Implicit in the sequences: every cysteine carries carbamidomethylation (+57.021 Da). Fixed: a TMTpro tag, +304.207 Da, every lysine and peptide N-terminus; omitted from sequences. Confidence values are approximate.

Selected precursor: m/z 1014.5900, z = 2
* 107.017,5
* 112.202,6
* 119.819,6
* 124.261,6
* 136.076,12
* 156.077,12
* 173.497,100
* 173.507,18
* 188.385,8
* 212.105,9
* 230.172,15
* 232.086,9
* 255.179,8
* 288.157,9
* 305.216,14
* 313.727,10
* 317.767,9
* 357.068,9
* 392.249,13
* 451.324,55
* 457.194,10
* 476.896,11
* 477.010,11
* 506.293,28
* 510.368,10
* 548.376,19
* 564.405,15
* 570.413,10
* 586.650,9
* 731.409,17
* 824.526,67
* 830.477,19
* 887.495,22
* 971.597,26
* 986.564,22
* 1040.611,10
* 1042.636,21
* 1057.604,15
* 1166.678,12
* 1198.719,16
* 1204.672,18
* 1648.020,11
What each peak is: 136.08 [imm Y] | 212.11 [int(NP)] | 305.22 [whole tag] | 392.25 [b1] | 451.32 [y1] | 506.29 [b2] | 564.41 [y2] | 731.41 [b4] | 824.53 [y4] | 830.48 [b5] | 887.50 [b6] | 971.60 [y5] | 986.56 [b7] | 1042.64 [y6] | 1057.60 [b8] | 1198.72 [y8] | 1204.67 [b9]
Proposed sequence: SNPQVGVAFPYIK - very strong, 99%
Modifications: only the fixed ones | Theoretical neutral mass: 2027.1701 Da | Precursor mass error: -2.3 ppm | Explained intensity: 53% | Bond coverage: 10 of 12 | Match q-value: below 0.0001 | From protein: X-ray repair cross-complementing protein 5 (Xrcc5, P27641) | Protein positions: 401-413 | Residues whose order the peaks leave open: P3-Q4, P10-Y11

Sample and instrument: The specimen is from Mus musculus. The enzyme used for digestion was trypsin. Acquisition: HCD on Orbitrap Fusion.